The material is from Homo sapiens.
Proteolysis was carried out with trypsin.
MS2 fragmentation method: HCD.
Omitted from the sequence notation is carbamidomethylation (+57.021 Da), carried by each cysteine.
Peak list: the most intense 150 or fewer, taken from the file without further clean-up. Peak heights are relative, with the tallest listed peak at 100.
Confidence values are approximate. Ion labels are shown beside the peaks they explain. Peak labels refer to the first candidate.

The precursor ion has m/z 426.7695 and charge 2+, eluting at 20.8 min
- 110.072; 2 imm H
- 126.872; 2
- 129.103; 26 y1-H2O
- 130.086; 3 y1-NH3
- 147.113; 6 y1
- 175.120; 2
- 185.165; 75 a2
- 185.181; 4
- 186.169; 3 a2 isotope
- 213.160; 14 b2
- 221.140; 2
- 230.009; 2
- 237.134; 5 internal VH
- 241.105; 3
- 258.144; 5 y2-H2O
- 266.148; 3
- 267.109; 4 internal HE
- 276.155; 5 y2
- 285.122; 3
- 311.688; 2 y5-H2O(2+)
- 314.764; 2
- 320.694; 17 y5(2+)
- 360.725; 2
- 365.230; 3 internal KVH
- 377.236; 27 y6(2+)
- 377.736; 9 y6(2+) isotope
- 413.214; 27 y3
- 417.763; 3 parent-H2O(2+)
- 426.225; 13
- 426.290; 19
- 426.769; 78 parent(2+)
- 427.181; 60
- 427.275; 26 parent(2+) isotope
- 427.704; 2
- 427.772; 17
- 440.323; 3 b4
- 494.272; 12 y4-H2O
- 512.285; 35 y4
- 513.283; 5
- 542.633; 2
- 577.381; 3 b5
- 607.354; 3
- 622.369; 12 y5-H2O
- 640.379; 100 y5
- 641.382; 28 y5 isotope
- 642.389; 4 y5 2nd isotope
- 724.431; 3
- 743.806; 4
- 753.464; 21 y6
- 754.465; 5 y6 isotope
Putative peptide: VIKVHEK, 0.99
PTMs: none; Calculated monoisotopic mass: 851.5229 Da; Share of listed intensity explained: 79%; Source protein: Signal peptidase complex catalytic subunit SEC11C (SEC11C, Q9BY50); Position in protein: 110-116; Taxon: Homo sapiens; Neutral mass: 851.524 Da; Order taken from the database: none